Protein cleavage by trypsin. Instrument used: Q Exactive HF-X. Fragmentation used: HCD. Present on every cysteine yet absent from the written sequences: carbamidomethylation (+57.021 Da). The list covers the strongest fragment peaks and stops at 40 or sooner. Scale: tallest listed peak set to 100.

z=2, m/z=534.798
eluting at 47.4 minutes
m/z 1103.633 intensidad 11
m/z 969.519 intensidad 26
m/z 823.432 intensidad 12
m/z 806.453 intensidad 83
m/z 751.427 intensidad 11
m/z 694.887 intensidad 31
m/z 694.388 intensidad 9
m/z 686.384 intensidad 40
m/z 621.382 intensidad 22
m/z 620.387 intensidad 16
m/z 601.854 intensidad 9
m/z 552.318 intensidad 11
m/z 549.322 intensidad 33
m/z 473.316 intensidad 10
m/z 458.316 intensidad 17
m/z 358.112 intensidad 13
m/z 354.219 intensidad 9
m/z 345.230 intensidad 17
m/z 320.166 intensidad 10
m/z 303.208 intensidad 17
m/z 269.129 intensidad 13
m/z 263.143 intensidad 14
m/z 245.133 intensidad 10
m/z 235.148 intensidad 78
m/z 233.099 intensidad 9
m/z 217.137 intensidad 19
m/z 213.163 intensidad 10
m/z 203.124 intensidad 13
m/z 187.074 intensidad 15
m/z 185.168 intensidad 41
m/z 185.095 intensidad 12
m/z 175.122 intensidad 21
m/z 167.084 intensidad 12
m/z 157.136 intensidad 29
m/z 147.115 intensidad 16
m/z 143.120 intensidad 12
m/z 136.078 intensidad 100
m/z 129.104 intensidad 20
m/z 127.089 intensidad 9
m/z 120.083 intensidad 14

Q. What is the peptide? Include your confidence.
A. VYGEFGLGVK
Confidence: 99%

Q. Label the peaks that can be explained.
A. 120.083 -> Imm-F, 129.104 -> y1-H2O+, 136.078 -> Imm-Y, 147.115 -> y1+, 187.074 -> internal-GE, 235.148 -> a2+, 245.133 -> b2-H2O+, 263.143 -> b2+, 303.208 -> y3+, 320.166 -> b3+, 473.316 -> y5+, 620.387 -> y6+, 806.453 -> y8+, 969.519 -> y9+

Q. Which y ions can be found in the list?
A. y1, y3, y5, y6, y8 and y9.